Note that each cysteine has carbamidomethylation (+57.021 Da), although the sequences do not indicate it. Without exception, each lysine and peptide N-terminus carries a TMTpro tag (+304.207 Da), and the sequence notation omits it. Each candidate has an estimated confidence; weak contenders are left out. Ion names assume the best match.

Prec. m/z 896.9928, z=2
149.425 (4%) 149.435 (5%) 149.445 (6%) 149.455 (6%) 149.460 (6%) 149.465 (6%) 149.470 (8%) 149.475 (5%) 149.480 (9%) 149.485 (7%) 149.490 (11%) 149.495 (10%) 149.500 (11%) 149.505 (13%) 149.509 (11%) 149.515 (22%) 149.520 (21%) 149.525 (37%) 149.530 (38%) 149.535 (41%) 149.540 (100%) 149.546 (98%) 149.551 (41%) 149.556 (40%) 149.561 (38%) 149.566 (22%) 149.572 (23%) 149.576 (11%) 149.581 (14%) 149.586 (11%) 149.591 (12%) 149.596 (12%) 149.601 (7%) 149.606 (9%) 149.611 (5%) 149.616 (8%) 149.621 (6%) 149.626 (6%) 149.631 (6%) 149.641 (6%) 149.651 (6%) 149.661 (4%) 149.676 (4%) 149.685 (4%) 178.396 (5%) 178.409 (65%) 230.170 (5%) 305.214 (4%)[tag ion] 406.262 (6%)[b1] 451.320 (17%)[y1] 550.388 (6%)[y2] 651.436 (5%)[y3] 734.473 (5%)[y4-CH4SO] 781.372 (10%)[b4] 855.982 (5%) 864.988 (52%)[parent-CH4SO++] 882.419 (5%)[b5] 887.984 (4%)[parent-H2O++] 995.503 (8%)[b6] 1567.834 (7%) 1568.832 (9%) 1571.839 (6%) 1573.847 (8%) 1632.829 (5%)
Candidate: TMEDTLM(ox)TVK (75%)

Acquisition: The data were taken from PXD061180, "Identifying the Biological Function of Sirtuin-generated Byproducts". Species sampled: Homo sapiens. Conditions of this sample: strain: HCT116; material: cell lysate; extract: soluble fraction after 48-58 °C heat gradient; multiplexed treatments: water control, O-acetyl-ADP-ribose, ADP-ribose, nicotinamide, NAD, AMP (1 mM each). Proteins were proteolysed with trypsin. Instrument used: Orbitrap Fusion Lumos. Fragmentation used: HCD.